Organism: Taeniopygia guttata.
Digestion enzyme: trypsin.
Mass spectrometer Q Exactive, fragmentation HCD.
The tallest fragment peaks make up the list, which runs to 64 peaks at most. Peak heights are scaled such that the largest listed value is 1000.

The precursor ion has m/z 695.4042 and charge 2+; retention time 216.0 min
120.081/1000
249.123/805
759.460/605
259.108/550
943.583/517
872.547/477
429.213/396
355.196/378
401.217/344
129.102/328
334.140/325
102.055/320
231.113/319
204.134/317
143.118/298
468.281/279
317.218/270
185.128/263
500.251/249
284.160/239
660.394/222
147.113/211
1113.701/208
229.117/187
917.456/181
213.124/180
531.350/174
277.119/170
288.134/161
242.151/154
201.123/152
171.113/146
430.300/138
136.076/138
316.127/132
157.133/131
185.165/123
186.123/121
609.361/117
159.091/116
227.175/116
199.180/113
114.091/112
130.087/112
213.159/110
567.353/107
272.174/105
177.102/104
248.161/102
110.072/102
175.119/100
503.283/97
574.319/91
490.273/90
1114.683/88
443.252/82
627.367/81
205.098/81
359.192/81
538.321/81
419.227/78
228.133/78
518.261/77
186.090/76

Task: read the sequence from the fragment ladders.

Converting the precursor at m/z 695.4042 (2+) to neutral mass gives 1388.794 Da.

y-ion ladder, read starting at the C-terminus, from H2O plus a proton (19.018):
y1 147.113: +128.095 = K
y2 204.134: +57.021 = G
y3 317.218: +113.084 = L/I
y4 430.300: +113.082 = L/I
y5 531.350: +101.050 = T
y6 660.394: +129.044 = E
y7 759.460: +99.066 = V
y8 872.547: +113.087 = L/I
y9 943.583: +71.036 = A
MH+ minus the last y ion: 446.22 = an open gap

From a start of one proton (1.007), the b ions read from the N-terminal end:
b2 277.119: +276.112 = tentatively E + F, order unknown
b3 334.140: +57.021 = G
b5 518.261: +184.121 = tentatively A + L/I, order unknown

Across the two ladders, b 334.140 to the complement of y 943.583: 113.09 = L/I

Result: <276.112>GLALVETLLGK, incomplete where a mass is shown. I and L are not distinguished.

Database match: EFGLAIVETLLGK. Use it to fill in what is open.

276.112 Da is EF, whose residues add up to 276.111.
The peptide's calculated mass is 1388.792 Da.

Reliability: very high
Peaks accounted for: 147.11 is y1; 204.13 is y2; 317.22 is y3; 430.30 is y4; 531.35 is y5; 660.39 is y6; 759.46 is y7; 872.55 is y8; 943.58 is y9; 277.12 is b2; 334.14 is b3; 518.26 is b5; 129.10 is y1-H2O; 130.09 is y1-NH3; 186.12 is y2-H2O; 259.11 is b2-H2O; 316.13 is b3-H2O; 429.21 is b4-H2O; 500.25 is b5-H2O; 102.06 is a1; 249.12 is a2; 143.12 is GL-CO internal; 157.13 is LA-CO internal; 171.11 is GL internal; 177.10 is FG-CO internal; 185.13 is LA internal; 185.17 is IV-CO internal; 199.18 is LL-CO internal; 201.12 is VE-CO internal; 205.10 is FG internal; 213.16 is IV internal; 227.18 is LL internal; 229.12 is VE internal; 242.15 is GLA internal; 443.25 is IVET internal; 120.08 is F immonium